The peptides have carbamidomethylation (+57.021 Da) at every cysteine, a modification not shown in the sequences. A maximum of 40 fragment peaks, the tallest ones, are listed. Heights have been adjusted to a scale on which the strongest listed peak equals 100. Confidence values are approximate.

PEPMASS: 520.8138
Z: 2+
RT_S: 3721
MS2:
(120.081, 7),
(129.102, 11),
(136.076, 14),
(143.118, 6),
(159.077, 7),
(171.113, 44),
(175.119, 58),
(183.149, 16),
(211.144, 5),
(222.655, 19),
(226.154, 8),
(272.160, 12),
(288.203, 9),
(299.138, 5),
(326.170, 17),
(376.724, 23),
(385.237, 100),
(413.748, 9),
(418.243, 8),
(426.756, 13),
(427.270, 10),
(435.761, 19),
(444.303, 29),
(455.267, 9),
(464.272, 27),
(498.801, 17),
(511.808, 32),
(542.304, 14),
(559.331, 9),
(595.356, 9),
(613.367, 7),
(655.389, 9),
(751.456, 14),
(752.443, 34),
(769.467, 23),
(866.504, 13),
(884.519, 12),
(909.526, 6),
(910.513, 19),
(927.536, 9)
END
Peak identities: y1 +R at 175.119, y3 +LR at 444.303, y4 +D at 559.331, y6 +PI at 769.467, y6(2+) at 385.237, y7(2+) +T at 435.761, y8 +G at 927.536, y8(2+) at 464.272, b2 +IG at 171.113, b3 +T at 272.160, b8 at 866.504, y4-17 at 542.304, y5-17 at 655.389, y6-18 at 751.456, y6-17 at 752.443, y6-17(2+) at 376.724, y7-18(2+) at 426.756, y8-18 at 909.526, y8-17 at 910.513, y8-18(2+) at 455.267, a2 at 143.118, prec-18(2+) at 511.808, internal GT at 159.077, internal PI-28 at 183.149, internal PI at 211.144, internal PID at 326.170, internal PIDLR at 595.356
Putative peptide: IGTPIDLRR
ID confidence: 0.99
PTMs: none | Elemental formula: C45H81N15O13 | Calculated mass: 1039.6138 Da | Matched intensity: 81% | Backbone bonds with an ion: 6 of 8 | Source protein: GTPase (Ferpe_0985, H9UC52) | Species: Fervidobacterium pennivorans | Order taken from the database: P4-I5, L7-R8

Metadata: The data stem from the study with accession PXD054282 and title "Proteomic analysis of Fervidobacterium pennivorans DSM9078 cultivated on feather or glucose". Derived from Fervidobacterium pennivorans DSM 9078. Experimental condition: strain: DSM 9078; genome: CP003260. Digestion of the proteins employed trypsin. The mass spectrometer was Orbitrap Exploris 480.